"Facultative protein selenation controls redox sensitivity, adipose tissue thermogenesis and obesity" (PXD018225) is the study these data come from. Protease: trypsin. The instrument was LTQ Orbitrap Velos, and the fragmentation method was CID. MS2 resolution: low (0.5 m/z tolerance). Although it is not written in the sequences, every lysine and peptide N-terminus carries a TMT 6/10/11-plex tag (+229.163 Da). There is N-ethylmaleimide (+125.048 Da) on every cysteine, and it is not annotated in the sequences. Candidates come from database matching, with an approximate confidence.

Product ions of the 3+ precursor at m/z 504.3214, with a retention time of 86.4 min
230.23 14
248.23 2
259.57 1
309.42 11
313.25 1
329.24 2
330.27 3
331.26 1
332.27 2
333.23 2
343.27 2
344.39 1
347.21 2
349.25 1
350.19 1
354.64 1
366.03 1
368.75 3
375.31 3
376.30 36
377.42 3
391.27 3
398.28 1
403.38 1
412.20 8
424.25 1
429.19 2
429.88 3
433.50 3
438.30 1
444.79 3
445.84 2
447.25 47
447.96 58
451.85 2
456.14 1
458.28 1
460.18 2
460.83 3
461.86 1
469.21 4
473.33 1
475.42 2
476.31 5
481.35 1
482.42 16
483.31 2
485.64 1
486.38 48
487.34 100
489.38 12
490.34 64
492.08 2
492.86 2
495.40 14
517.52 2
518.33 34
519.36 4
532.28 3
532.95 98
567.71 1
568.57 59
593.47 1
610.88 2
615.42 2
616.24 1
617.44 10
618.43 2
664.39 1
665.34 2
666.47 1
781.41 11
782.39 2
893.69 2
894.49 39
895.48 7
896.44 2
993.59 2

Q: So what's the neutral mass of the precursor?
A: 1509.942 Da, i.e. (m/z − 1.00728) × 3.

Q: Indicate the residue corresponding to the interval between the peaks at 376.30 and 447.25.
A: The step is 70.95; alanine (A) has residue mass 71.04 and matches it.

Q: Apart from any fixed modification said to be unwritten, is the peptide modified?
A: No, there is none to report.

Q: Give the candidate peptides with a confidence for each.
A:
1) IPCLIVAAK	0.99

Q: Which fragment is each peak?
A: {"y1+": 376.30, "y2+": 447.25, "y3+": 518.33, "y4+": 617.44, "y4++": 309.42, "b4+": 781.41, "b4++": 391.27, "b5+": 894.49, "b5++": 447.96, "b6+": 993.59, "b7++": 532.95, "b8++": 568.57, "a2+": 412.20, "y1+ isotope": 377.42, "y3+ isotope": 519.36, "y4+ isotope": 618.43, "b4+ isotope": 782.39, "b5+ isotope": 895.48}

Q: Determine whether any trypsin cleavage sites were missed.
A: None.

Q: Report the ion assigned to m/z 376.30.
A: It is y1+ at m/z 376.30: the last residue (K), charge 1+.